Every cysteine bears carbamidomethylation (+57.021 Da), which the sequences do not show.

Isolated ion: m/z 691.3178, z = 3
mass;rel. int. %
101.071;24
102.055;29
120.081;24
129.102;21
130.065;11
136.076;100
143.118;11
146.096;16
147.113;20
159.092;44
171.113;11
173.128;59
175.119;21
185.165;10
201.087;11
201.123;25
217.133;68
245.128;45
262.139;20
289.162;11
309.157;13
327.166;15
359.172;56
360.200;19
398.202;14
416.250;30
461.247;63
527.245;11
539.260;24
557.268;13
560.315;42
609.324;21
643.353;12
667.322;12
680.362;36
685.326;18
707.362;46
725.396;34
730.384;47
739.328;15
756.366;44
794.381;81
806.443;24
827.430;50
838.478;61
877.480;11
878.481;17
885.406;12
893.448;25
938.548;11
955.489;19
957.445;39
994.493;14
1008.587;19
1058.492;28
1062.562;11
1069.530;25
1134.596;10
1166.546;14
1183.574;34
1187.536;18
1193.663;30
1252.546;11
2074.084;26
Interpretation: [+26.0157]-AFNPTQAEETYSM[+15.9949]VTANR (confidence 85%)
Monoisotopic mass: 2070.9317 Da
Precursor mass error: -0.0 ppm
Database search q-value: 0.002
Residues the ladder does not order: A1-F2, P4-T5, S12-M13
Ion assignments: 136.08 (imm(Y)), 794.38 (y7), 217.13 (a2), 461.25 (y4), 173.13 (int. VT-28), 359.17 (b3), 730.38 (y7-64), 245.13 (b2), 756.37 (b7), 560.32 (y5), 957.45 (y8), 102.06 (imm(E)), 1058.49 (y9), 201.12 (int. VT), 893.45 (y8-64), 120.08 (imm(F)), 101.07 (imm(Q)), 539.26 (b5-18), 175.12 (y1), 360.20 (y3), 1187.54 (y10), 685.33 (b6), 327.17 (int. PTQ), 398.20 (int. PTQA), 994.49 (y9-64), 557.27 (b5), 309.16 (int. PTQ-18), 885.41 (b8), 643.35 (y6-64), 667.32 (b6-18), 527.25 (int. PTQAE), 201.09 (int. AE), 289.16 (y2)

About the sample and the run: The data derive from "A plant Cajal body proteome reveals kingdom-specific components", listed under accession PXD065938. Organism(s): Nicotiana benthamiana. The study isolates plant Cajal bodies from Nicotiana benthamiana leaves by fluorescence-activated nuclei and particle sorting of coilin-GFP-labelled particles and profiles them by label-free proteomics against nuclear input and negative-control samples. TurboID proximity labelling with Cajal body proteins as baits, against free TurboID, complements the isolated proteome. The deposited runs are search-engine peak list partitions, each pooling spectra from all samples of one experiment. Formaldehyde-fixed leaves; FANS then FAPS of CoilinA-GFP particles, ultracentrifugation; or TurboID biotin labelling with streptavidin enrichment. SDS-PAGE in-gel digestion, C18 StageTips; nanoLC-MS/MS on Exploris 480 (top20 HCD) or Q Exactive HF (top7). Experimental condition: material: leaf nuclear fractions and isolated Cajal bodies; extract: fluorescence-activated sorted nuclei and particles, crosslink reversed; method: label-free, Orbitrap Exploris 480, top20 HCD; pooled peak list. Protease used: trypsin. The software merged each recognised isotope cluster into one peak at charge 1.